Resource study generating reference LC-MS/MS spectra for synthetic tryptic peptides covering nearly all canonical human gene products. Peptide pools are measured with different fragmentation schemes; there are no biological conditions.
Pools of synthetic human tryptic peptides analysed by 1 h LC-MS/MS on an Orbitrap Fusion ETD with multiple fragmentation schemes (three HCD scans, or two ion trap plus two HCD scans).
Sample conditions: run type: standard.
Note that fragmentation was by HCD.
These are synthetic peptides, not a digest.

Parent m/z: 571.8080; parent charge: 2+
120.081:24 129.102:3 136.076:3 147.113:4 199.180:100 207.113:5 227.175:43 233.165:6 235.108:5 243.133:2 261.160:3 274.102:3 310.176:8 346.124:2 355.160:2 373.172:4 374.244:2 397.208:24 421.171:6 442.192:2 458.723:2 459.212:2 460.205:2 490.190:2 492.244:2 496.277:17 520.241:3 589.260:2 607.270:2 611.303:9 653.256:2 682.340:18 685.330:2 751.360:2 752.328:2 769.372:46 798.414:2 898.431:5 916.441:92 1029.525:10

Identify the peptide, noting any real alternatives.
LLFSADVSYK
How sure: 99%

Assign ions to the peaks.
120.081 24 imm F
129.102 3 y1-18
136.076 3 imm Y
147.113 4 y1
199.180 100 a2
207.113 5 int. FS-28
227.175 43 b2
233.165 6 int. LF-28
235.108 5 int. FS
243.133 2 unassigned
261.160 3 int. LF
274.102 3 int. SAD
310.176 8 y2
346.124 2 unassigned
355.160 2 unassigned
373.172 4 int. SADV
374.244 2 b3
397.208 24 y3
421.171 6 int. FSAD
442.192 2 unassigned
458.723 2 y8^2
459.212 2 unassigned
460.205 2 unassigned
490.190 2 unassigned
492.244 2 unassigned
496.277 17 y4
520.241 3 unassigned
589.260 2 unassigned
607.270 2 unassigned
611.303 9 y5
653.256 2 unassigned
682.340 18 y6
685.330 2 unassigned
751.360 2 y7-18
752.328 2 unassigned
769.372 46 y7
798.414 2 unassigned
898.431 5 y8-18
916.441 92 y8
1029.525 10 y9

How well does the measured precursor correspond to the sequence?
Using the theoretical m/z of 571.8082, one obtains an error of -0.4 ppm.

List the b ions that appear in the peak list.
b2 and b3.

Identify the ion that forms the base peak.
Identity of m/z 199.180: a2 - the first 2 residues (LL), charge 1+, minus CO.

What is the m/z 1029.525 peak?
You are looking at y9 at m/z 1029.525, which corresponds to the last 9 residues (LFSADVSYK), charge 1+.